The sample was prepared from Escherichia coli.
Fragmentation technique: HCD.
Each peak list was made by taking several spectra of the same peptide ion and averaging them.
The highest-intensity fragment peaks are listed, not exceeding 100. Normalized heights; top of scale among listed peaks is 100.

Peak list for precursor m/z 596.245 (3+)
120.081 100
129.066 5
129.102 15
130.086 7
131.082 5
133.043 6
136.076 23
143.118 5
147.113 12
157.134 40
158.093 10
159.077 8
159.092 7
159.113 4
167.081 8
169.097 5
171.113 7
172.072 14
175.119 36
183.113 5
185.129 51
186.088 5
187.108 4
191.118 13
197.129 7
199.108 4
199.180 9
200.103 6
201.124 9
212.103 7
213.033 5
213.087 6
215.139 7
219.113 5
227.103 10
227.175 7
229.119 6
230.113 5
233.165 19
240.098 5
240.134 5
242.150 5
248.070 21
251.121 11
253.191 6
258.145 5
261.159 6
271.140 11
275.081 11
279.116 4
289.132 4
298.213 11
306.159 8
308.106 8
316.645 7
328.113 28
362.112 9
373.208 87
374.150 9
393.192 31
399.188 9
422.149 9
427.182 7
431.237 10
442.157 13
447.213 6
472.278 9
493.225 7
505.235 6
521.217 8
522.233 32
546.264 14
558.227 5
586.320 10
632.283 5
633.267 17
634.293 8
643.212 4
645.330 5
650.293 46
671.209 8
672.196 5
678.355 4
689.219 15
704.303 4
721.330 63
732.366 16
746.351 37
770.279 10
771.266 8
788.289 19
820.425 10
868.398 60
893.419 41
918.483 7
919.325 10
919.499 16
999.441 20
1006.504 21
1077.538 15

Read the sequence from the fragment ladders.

The precursor is at m/z 596.245, its charge is 3+, and its neutral mass is 1785.713 Da.

y ladder, starting at 19.018 for water plus a proton, read from the C-terminus:
y1 175.119: +156.101 = R
y2 306.159: +131.040 = M
y3 393.192: +87.033 = S
y4 522.233: +129.041 = E
y5 650.293: +128.060 = Q
y6 721.330: +71.037 = A
y7 868.398: +147.068 = F
y8 999.441: +131.043 = M
Taking the last y ion from MH+ leaves 787.28 = a stretch that the mass alone does not identify

b series (read from the N-terminus; start 1.007, a proton):
b? 248.070: +247.063 = a stretch that the mass alone does not identify
b? 362.112: +114.042 = N
b? 689.219: +327.107 = a stretch that the mass alone does not identify
b? 788.289: +99.070 = V
b? 919.325: +131.036 = M

These steps get as far as {247.063}N{327.107}VMFAQESMR, leaving the gaps open.

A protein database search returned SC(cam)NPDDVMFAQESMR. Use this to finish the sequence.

- SC(cam): calculated 247.063, observed 247.063
- PDD: calculated 327.107, observed 327.107
Whole peptide: calculated 1785.712 Da, measured 1785.713.

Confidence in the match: 99%
Fragment matches:
| m/z | ion |
|---|---|
| 120.081 | immonium F |
| 133.043 | immonium C(cam) |
| 158.093 | y_1-17 |
| 175.119 | y_1 |
| 248.070 | b_2 |
| 289.132 | y_2-17 |
| 306.159 | y_2 |
| 316.645 | y_5-18^2+ |
| 328.113 | int PDD |
| 362.112 | b_3 |
| 393.192 | y_3 |
| 427.182 | int PDDV |
| 442.157 | int NPDD |
| 522.233 | y_4 |
| 558.227 | int PDDVM |
| 632.283 | y_5-18 |
| 633.267 | y_5-17 |
| 650.293 | y_5 |
| 671.209 | b_6-18 |
| 672.196 | b_6-17 |
| 689.219 | b_6 |
| 704.303 | y_6-17 |
| 721.330 | y_6 |
| 770.279 | b_7-18 |
| 771.266 | b_7-17 |
| 788.289 | b_7 |
| 868.398 | y_7 |
| 919.325 | b_8 |
| 999.441 | y_8 |